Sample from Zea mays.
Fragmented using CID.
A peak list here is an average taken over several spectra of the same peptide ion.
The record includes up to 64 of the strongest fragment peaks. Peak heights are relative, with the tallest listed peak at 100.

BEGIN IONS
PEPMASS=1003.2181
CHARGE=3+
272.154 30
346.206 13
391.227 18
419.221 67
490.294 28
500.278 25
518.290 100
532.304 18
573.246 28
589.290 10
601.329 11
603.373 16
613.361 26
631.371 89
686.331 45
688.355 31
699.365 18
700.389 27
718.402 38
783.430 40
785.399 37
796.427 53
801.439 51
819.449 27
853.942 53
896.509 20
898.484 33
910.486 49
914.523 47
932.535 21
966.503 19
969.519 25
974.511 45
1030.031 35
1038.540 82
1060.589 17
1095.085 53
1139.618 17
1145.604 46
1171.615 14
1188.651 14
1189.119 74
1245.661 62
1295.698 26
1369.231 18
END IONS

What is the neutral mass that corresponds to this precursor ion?
3006.632 Da. Working: subtract the proton mass 1.00728 from the m/z, then multiply by 3.

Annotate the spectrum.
{"573.246": "y4", "686.331": "y5 +L", "785.399": "y6 +V", "898.484": "y7 +L", "969.519": "y8 +A", "1139.618": "y10 +VA", "796.427": "y15 2+", "853.942": "y16 2+ +D", "910.486": "y17 2+ +I", "974.511": "y18 2+ +Q", "1038.540": "y19 2+ +Q", "1095.085": "y20 2+ +L", "1145.604": "y21 2+ +T", "1189.119": "y22 2+ +S", "1245.661": "y23 2+ +L", "272.154": "b3 +TAV", "419.221": "b4 +F", "518.290": "b5 +V", "631.371": "b6 +L", "718.402": "b7 +S", "819.449": "b8 +T", "932.535": "b9 +L", "1060.589": "b10 +Q", "1188.651": "b11 +Q", "1030.031": "y19-NH3 2+", "500.278": "b5-H2O", "613.361": "b6-H2O", "700.389": "b7-H2O", "801.439": "b8-H2O", "914.523": "b9-H2O", "1171.615": "b11-NH3", "391.227": "a4", "490.294": "a5", "603.373": "a6", "346.206": "int. VFV"}

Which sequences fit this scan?
TAVFVLSTLQQIDPVAGQVAALVLC[Carbamidomethyl]HTR
Confidence: high

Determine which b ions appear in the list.
b3, b4, b5, b6, b7, b8, b9, b10 and b11.